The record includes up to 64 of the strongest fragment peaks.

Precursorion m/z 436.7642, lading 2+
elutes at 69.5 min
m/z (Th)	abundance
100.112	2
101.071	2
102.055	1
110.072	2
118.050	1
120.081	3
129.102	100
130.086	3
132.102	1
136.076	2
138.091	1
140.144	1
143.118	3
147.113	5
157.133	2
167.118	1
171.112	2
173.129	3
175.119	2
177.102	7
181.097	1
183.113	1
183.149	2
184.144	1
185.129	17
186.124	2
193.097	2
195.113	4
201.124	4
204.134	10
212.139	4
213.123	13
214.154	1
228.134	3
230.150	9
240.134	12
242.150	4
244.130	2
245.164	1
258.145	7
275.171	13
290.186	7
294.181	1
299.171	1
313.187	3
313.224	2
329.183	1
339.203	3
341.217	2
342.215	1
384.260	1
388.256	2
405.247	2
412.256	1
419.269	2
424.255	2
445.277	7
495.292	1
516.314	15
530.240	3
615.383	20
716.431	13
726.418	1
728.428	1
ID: (cam)-VTVAGLAGK [0.85]
Modifications: carbamidomethylation on the N-terminus | Elemental formula: C38H69N11O12 | Theoretical neutral mass: 871.5127 Da | Precursor mass error: +1.3 ppm | Bond coverage: 8 of 8 | Protein match: Parkinson disease protein 7 (PARK7, Q99497) | Protein positions: 33-41 | Taxon: Homo sapiens | Precursor neutral mass: 871.514 Da | Order not shown by the fragments: none
Fragment annotation: [(147.113, "y1"), (204.134, "y2"), (275.171, "y3"), (388.256, "y4"), (445.277, "y5"), (516.314, "y6"), (615.383, "y7"), (716.431, "y8"), (258.145, "b2"), (726.418, "b8"), (130.086, "y1-NH3"), (186.124, "y2-H2O"), (240.134, "b2-H2O"), (339.203, "b3-H2O"), (129.102, "a1"), (230.150, "a2"), (143.118, "int VA-CO"), (157.133, "int LA-CO"), (171.112, "int VA"), (173.129, "int TV-CO"), (183.113, "int TV-H2O"), (185.129, "int LA"), (201.124, "int TV"), (228.134, "int VAG"), (242.150, "int AGL"), (299.171, "int GLAG"), (313.187, "int AGLA"), (329.183, "int TVAG"), (341.217, "int VAGL")]

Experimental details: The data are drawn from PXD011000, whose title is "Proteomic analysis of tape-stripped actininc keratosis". Sample organism: Homo sapiens. Sample conditions: material: skin stratum corneum (tape strip); clinical group: actinic keratosis lesion. Digestion protease: trypsin. Recorded with HCD fragmentation (instrument: Q Exactive).